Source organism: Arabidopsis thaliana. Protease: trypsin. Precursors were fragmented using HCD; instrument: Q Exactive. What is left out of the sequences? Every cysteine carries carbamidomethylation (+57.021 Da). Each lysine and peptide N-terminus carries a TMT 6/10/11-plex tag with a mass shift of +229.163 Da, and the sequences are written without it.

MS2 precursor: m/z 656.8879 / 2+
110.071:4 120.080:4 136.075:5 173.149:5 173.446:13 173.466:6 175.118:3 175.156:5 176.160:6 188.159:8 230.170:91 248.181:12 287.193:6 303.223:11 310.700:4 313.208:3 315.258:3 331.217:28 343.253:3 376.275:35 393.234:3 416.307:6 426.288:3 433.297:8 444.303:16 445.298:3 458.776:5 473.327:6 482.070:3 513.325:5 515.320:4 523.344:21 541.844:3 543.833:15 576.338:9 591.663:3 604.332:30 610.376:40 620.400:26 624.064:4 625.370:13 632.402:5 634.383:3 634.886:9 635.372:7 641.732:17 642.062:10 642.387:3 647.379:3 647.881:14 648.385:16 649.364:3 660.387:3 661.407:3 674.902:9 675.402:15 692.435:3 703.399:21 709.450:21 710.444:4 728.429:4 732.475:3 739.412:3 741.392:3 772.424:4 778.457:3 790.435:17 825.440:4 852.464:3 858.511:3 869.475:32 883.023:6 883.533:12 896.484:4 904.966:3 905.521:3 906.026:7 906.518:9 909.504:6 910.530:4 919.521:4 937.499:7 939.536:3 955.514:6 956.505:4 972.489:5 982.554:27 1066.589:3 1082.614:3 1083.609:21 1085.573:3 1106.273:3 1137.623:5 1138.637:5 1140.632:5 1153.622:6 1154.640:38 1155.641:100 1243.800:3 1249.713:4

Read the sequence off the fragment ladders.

The precursor is at m/z 656.8879, its charge is 2+, and its neutral mass is 1311.761 Da.

y series, C-terminal residue first, counted from water plus a proton (19.018):
y1 376.275: +357.257 = K(+229.16)
y2 523.344: +147.069 = F
y3 610.376: +87.032 = S
y4 709.450: +99.074 = V
y5 869.475: +160.025 = C(+57.02)
y6 982.554: +113.079 = L/I
From the last y ion up to MH+: 330.21 = T with the terminal +229.16

Beginning at a proton (1.007), read the b ions from the N-terminus:
b1 331.217: +330.210 = T with the terminal +229.16
b2 444.303: +113.086 = L/I
b3 604.332: +160.029 = C(+57.02)
b4 703.399: +99.067 = V
b5 790.435: +87.036 = S
b6 937.499: +147.064 = F
Last b -> MH+ - H2O (whole peptide): 357.26 = K(+229.16)

Peptide matched to the spectrum: TLCVSFK, computed mass 1311.763 Da. These steps cannot tell L from I.

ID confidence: 0.99
Peak identities: {"230.170": "whole tag", "610.376": "y3", "376.275": "y1", "869.475": "y5", "604.332": "b3", "331.217": "b1", "982.554": "y6", "523.344": "y2", "709.450": "y4", "703.399": "b4", "790.435": "b5", "648.385": "prec-H2O++ isotope", "444.303": "b2", "675.402": "a4", "647.881": "prec-H2O++", "303.223": "a1", "576.338": "a3", "937.499": "b6", "416.307": "a2", "909.504": "a6", "120.080": "imm F", "772.424": "b5-H2O", "426.288": "b2-H2O"}